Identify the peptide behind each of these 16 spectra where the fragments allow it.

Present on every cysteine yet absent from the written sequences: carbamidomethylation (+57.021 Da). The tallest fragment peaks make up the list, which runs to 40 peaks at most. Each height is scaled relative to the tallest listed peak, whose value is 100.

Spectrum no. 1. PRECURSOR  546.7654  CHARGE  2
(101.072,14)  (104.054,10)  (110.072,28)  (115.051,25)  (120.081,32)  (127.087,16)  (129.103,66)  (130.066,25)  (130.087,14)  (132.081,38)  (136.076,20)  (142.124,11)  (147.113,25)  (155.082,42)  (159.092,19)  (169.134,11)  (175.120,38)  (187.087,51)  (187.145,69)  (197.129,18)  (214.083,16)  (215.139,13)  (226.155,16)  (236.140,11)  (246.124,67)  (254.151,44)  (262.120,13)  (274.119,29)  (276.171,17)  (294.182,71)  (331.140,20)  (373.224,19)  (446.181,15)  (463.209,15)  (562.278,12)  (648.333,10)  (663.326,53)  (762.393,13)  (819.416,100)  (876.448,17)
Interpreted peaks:
101.072	imm(Q)
159.092	imm(W)
175.120	y_1
246.124	a_2
274.119	b_2
331.140	b_3
446.181	y_3-NH3
463.209	y_3
562.278	y_4
663.326	y_5
762.393	y_6
819.416	y_7
Interpretation: SWGVTVCQR (firm, 99%)
Formula: C46H73N15O14S
Observed mass: 1091.516 Da

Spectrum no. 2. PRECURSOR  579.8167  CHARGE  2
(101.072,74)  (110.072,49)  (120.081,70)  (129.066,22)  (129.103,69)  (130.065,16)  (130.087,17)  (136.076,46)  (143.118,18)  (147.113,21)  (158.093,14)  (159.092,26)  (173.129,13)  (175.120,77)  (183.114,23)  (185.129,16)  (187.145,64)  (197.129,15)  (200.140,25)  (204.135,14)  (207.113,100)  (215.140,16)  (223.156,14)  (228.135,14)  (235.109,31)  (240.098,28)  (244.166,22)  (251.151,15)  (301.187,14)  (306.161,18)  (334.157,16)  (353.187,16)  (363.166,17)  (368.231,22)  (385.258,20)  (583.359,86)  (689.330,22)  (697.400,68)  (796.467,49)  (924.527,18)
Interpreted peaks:
101.072	imm(Q)
120.081	imm(F)
158.093	y_1-NH3
175.120	y_1
200.140	internal-QV-CO
207.113	a_2
228.135	internal-QV
235.109	b_2
363.166	b_3
368.231	y_3-NH3
385.258	y_3
583.359	y_5
697.400	y_6
796.467	y_7
924.527	y_8
Interpretation: SFQVNPTPIR (firm, 99%)
Formula: C52H83N15O15
Observed mass: 1157.619 Da

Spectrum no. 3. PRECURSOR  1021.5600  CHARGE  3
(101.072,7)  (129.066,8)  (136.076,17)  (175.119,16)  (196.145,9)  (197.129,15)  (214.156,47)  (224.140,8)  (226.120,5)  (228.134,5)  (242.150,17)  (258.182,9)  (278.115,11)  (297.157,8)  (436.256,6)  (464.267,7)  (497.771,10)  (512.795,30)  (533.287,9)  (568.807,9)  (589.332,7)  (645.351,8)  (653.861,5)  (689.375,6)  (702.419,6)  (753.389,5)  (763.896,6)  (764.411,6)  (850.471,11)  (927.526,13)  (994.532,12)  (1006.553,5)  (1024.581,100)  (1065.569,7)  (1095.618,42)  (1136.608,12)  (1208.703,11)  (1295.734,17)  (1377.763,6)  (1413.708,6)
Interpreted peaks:
101.072	a_1
136.076	imm(Y)
175.119	y_1
214.156	a_2
224.140	b_2-H2O
226.120	internal-PQ
228.134	internal-NL
242.150	b_2
278.115	internal-YN
436.256	internal-PPQI
464.267	y_8++
497.771	b_9++
512.795	y_9++
589.332	y_5
645.351	b_12-NH3++
653.861	b_12++
689.375	b_13++
702.419	y_6
927.526	y_8
994.532	b_9
1024.581	y_9
1095.618	y_10
1208.703	y_11
1295.734	y_12
1377.763	b_13
Interpretation: QIPSLRPSDLQAAYNLSIAPPQISLVDR (good, 90%)
Formula: C136H224N38O42
Observed mass: 3061.658 Da

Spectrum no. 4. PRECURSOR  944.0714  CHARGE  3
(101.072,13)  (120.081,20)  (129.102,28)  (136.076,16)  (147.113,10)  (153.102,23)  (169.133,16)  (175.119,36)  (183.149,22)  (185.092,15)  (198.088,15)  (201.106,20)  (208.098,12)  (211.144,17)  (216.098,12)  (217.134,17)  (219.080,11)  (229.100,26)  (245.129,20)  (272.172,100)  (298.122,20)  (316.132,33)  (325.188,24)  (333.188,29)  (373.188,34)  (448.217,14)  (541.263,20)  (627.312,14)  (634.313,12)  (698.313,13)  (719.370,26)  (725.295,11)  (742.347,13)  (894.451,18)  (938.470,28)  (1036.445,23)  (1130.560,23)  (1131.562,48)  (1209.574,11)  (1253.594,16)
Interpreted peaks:
101.072	imm(Q)
120.081	imm(F)
175.119	y_1
219.080	b_2
272.172	y_2
298.122	b_3-H2O
316.132	b_3
325.188	internal-PLN
373.188	internal-PFQ
541.263	internal-PLNTD
725.295	y_6
742.347	y_7-H3PO4
938.470	y_9-H3PO4
1036.445	y_9
1253.594	y_12-H3PO4
Interpretation: MSPLNTDSSPFQSSPMSPVDNATS(ph)PR (good, 85%); alternatively something else (speculative, 15%)
Formula: C114H181N32O46PS2
Observed mass: 2829.192 Da

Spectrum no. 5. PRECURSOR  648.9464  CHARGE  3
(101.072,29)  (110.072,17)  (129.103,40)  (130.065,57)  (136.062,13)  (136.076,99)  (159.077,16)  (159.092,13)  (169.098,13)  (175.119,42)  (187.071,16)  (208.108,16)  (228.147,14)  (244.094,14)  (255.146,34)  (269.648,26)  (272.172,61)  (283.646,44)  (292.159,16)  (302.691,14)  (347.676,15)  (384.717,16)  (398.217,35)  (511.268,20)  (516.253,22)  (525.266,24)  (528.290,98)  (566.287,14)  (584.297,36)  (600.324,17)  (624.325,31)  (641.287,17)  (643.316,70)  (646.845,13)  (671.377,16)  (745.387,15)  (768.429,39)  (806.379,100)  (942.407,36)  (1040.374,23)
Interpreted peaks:
101.072	imm(Q)
136.076	imm(Y)
159.092	imm(W)
175.119	y_1
228.147	b_2
244.094	internal-QD
255.146	y_2-NH3
272.172	y_2
398.217	b_4-H3PO4
511.268	y_4-NH3
528.290	y_4
584.297	b_5-H3PO4
643.316	y_5
806.379	y_6
942.407	b_8-H3PO4
1040.374	b_8
Interpretation: RAS(ph)TWQDDVYDQQPR (fair, 65%); alternatively RAST(ph)WQDDVYDQQPR (speculative, 35%)
Observed mass: 1943.817 Da

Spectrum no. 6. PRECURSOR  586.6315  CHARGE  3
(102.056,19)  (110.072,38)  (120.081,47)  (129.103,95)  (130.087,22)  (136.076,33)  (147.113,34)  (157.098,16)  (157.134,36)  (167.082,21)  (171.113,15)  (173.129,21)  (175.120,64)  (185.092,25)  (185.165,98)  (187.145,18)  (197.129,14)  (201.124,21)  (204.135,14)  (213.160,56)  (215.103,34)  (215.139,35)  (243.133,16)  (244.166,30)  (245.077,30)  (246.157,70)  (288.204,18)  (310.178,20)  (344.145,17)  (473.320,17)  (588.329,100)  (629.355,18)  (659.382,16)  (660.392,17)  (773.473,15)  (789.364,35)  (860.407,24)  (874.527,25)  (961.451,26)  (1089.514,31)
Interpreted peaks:
102.056	imm(E)
110.072	imm(H)
120.081	imm(F)
175.120	y_1
185.165	a_2
213.160	b_2
246.157	y_2
344.145	internal-VDE
789.364	y_7
860.407	y_8
961.451	y_9
1089.514	y_11
Interpretation: VLVDELGATAGFHSDAR (good, 90%)
Formula: C76H120N22O26
Observed mass: 1756.873 Da

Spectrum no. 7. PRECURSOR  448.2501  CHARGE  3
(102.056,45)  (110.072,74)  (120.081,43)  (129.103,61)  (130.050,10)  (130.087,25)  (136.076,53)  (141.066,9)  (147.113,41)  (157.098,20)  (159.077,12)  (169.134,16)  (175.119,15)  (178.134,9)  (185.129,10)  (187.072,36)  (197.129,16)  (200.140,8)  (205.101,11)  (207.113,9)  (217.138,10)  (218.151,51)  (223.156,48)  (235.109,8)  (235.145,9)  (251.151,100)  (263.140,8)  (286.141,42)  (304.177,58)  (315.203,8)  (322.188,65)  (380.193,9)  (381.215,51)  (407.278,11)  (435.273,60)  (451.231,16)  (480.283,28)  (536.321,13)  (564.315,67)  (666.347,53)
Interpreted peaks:
102.056	imm(E)
110.072	imm(H)
129.103	y_1-H2O
130.087	y_1-NH3
136.076	imm(Y)
147.113	y_1
159.077	internal-GE-CO
185.129	internal-LA
187.072	internal-GE
200.140	y_2-H2O
207.113	internal-YA-CO
218.151	y_2
223.156	a_2
235.109	internal-YA
235.145	internal-VY-CO
251.151	b_2
263.140	internal-VY
286.141	internal-GEV
304.177	b_3-H2O
322.188	b_3
381.215	y_3
407.278	a_4
435.273	b_4
480.283	y_4
536.321	a_5
564.315	b_5
666.347	y_6
Interpretation: HLALEIGEVYAK (firm, 99%)
Formula: C62H99N15O18
Observed mass: 1341.728 Da

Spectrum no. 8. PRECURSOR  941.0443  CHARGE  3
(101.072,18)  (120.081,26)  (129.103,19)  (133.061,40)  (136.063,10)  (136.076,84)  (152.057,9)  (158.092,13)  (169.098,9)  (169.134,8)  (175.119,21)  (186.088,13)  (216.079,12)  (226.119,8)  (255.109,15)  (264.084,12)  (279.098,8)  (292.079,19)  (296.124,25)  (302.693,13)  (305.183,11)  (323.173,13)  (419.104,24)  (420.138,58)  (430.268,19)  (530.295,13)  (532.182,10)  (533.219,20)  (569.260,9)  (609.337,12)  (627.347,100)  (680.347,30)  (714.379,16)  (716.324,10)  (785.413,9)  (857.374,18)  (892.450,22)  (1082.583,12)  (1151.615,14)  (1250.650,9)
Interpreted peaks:
101.072	imm(Q)
136.076	imm(Y)
158.092	a_2
175.119	y_1
186.088	b_2
226.119	internal-AGP
255.109	b_3-H2O
857.374	y_7
Interpretation: NASYDAAYSAGPVSGQS(ph)EEPMGEHMR (speculative, 20%); alternatively NASYDAAYSAGPVS(ph)GQSEEPMGEHMR (speculative, 15%); alternatively NASYDAAYS(ph)AGPVSGQSEEPMGEHMR (speculative, 5%); alternatively NAS(ph)YDAAYSAGPVSGQSEEPMGEHMR (speculative, 5%); alternatively something else (tentative, 55%)
Observed mass: 2820.111 Da

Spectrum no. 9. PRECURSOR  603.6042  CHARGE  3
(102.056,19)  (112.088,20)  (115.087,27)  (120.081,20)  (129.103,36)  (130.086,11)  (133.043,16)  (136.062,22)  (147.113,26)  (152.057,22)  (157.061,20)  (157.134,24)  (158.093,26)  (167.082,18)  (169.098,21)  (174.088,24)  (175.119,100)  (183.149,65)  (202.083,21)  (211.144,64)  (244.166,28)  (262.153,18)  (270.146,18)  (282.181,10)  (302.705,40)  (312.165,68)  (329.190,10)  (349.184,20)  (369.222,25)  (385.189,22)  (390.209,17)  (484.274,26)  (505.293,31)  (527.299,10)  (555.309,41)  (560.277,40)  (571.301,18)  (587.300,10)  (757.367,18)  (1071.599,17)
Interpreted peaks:
112.088	imm(R-NH3)
133.043	imm(C(cam))
158.093	y_1-NH3
174.088	a_2
175.119	y_1
202.083	b_2
262.153	y_2
282.181	internal-PLA
349.184	y_3
560.277	y_5
757.367	y_7-H3PO4
Interpretation: NSPLAPLTCQS(ph)PNSSR (good, 85%); alternatively something else (speculative, 15%)
Formula: C70H118N23O29PS
Observed mass: 1807.791 Da

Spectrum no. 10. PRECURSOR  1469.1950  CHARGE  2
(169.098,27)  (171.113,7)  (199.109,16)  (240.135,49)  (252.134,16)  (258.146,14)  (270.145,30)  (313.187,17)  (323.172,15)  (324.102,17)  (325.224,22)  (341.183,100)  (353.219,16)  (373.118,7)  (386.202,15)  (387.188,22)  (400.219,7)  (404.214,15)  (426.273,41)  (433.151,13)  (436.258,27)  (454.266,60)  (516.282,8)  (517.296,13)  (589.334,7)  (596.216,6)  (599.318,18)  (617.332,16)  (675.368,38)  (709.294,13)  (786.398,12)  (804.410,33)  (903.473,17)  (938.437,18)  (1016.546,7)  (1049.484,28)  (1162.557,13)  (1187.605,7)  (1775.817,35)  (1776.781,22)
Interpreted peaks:
169.098	internal-PA
171.113	a_2
199.109	b_2
240.135	internal-PAA
252.134	b_3-H2O
258.146	y_2-H2O
270.145	b_3
313.187	a_4
323.172	b_4-H2O
324.102	internal-YC
341.183	b_4
353.219	internal-PAAI
373.118	internal-PCD
386.202	y_3-H2O
387.188	y_3-NH3
400.219	internal-GTIQ
404.214	y_3
426.273	a_5
433.151	internal-CSGQ
436.258	b_5-H2O
454.266	b_5
516.282	internal-PAAIY
517.296	y_4
589.334	a_6
599.318	b_6-H2O
617.332	b_6
675.368	y_6
786.398	y_7-H2O
804.410	y_7
903.473	y_8
1016.546	y_9
1049.484	b_10
1162.557	b_11
1775.817	y_16
Interpretation: TPAAIYCSGQIPCDSEGNLVEGTIQEK (good, 90%)
Formula: C123H197N33O46S2
Observed mass: 2936.375 Da

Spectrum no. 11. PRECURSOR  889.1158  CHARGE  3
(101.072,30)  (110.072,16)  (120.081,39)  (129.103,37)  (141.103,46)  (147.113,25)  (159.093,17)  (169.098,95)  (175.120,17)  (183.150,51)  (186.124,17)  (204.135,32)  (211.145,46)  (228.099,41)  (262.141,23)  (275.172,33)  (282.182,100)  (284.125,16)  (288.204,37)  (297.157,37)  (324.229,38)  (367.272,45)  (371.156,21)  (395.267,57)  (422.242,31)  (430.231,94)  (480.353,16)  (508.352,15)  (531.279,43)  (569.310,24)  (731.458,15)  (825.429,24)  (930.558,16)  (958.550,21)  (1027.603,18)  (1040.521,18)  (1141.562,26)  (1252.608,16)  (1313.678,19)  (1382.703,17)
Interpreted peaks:
101.072	imm(Q)
129.103	y_1-H2O
147.113	y_1
159.093	imm(W)
228.099	b_3-H3PO4
262.141	y_2
282.182	internal-LPA
284.125	internal-PAD
297.157	internal-PAQ
371.156	internal-PTGD
430.231	y_4
531.279	y_5
958.550	b_10-H3PO4
1313.678	y_12
Interpretation: TGS(ph)PLGRPPLPAQPTGDWLITPADK (fair, 75%); alternatively T(ph)GSPLGRPPLPAQPTGDWLITPADK (speculative, 15%)
Observed mass: 2664.326 Da

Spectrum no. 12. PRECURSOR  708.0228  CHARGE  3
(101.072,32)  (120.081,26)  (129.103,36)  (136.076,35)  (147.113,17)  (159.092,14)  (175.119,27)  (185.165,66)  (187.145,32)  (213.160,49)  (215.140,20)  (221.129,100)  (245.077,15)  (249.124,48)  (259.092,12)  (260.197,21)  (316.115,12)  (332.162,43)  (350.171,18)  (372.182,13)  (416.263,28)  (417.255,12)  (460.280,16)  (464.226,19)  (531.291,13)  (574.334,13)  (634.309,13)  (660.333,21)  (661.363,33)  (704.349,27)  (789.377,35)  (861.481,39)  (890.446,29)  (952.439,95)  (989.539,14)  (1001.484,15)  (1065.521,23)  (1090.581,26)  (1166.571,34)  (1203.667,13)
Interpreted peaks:
101.072	imm(Q)
129.103	y_1-H2O
136.076	imm(Y)
147.113	y_1
185.165	a_2
213.160	b_2
260.197	y_2
316.115	internal-DEA
460.280	y_4
634.309	b_5
704.349	y_6
890.446	y_8
1001.484	y_9-NH3
Interpretation: VLEEYVAGSGVQSVDEAELK (good, 90%)
Formula: C92H148N22O35
Observed mass: 2121.047 Da

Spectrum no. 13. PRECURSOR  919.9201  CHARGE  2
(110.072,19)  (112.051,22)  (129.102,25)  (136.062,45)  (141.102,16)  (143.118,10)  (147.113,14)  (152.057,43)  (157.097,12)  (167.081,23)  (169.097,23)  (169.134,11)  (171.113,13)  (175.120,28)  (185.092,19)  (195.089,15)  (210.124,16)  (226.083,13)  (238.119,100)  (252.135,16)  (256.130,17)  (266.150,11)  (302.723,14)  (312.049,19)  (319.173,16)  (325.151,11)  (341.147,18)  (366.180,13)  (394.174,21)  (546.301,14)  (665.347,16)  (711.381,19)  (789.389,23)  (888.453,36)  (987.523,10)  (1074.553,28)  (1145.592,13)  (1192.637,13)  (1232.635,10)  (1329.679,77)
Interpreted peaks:
175.120	y_1
238.119	internal-APS-H2O
256.130	internal-APS
266.150	internal-PAP
319.173	y_3
341.147	b_4-H3PO4
546.301	y_5
665.347	y_13++
789.389	y_7
888.453	y_8
987.523	y_9
1074.553	y_10
1145.592	y_11
1232.635	y_12
1329.679	y_13
Interpretation: SSS(ph)PAPSASVVNENIGSR (fair, 70%); alternatively SS(ph)SPAPSASVVNENIGSR (speculative, 15%); alternatively S(ph)SSPAPSASVVNENIGSR (speculative, 10%)
Observed mass: 1837.826 Da

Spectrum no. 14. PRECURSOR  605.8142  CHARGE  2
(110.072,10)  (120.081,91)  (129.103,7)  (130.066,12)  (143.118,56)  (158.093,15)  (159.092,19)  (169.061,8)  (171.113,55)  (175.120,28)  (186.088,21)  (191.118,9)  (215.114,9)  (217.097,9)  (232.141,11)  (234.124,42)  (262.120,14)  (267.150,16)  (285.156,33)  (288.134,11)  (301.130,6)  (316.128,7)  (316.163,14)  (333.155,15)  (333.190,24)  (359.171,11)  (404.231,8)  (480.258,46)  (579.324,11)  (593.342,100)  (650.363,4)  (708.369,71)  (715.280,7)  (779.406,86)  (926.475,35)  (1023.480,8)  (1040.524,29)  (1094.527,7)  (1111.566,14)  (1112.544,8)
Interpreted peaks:
120.081	imm(F)
143.118	a_2
158.093	y_1-NH3
171.113	b_2
175.120	y_1
186.088	internal-AN
215.114	y_2-NH3
232.141	y_2
234.124	internal-NF-CO
262.120	internal-NF
285.156	b_3
316.163	y_3-NH3
333.155	internal-ANF
333.190	y_3
480.258	y_4
593.342	y_5
708.369	y_6
779.406	y_7
926.475	y_8
1040.524	y_9
1094.527	y_10-NH3
1111.566	y_10
Interpretation: VANFADIFTGR (firm, 99%)
Formula: C55H83N15O16
Observed mass: 1209.614 Da

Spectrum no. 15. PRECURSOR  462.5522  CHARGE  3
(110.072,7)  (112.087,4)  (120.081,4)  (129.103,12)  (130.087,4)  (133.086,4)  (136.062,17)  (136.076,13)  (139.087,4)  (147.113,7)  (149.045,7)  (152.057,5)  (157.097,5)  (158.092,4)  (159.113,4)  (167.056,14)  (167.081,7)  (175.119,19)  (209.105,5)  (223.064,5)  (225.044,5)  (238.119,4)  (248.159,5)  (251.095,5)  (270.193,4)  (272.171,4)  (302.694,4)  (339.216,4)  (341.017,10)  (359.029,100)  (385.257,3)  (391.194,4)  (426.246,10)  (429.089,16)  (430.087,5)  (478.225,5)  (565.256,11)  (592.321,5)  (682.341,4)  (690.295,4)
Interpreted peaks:
112.087	imm(R-NH3)
158.092	y_1-NH3
175.119	y_1
270.193	b_2
339.216	b_3-H2O
391.194	y_3
426.246	b_4-H3PO4
478.225	y_4
565.256	y_5
690.295	b_6-H2O
Interpretation: RLSS(ph)PSLSSSER (fair, 65%); alternatively RLS(ph)SPSLSSSER (speculative, 25%); alternatively RLSSPS(ph)LSSSER (speculative, 5%)
Observed mass: 1384.635 Da

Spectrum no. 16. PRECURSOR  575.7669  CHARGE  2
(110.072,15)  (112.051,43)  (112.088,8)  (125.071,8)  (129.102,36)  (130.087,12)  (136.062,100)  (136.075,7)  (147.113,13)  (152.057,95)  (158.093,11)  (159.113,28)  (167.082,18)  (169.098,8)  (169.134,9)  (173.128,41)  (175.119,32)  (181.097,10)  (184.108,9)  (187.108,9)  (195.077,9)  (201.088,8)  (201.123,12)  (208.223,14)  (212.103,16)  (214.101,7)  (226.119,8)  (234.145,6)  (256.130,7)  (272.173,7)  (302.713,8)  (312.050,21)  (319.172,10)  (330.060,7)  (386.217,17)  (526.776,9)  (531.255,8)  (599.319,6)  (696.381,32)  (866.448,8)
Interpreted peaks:
112.088	imm(R-NH3)
158.093	y_1-NH3
159.113	a_2
169.098	b_2-H2O
175.119	y_1
187.108	b_2
256.130	b_3-H3PO4
386.217	y_3
526.776	precursor-H3PO4++
696.381	y_6
866.448	y_8-H3PO4
Interpretation: SVS(ph)TPNVPNR (fair, 65%); alternatively SVST(ph)PNVPNR (speculative, 25%)
Observed mass: 1149.519 Da

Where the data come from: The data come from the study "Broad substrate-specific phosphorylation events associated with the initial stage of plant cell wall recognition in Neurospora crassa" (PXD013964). Species of origin: Neurospora crassa. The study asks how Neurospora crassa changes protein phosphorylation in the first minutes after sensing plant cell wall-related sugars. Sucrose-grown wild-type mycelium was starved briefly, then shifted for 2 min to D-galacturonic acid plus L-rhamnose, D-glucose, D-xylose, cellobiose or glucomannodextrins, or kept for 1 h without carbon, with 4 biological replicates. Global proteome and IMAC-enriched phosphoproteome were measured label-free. Proteolytic enzyme: trypsin. Instrument | Q Exactive.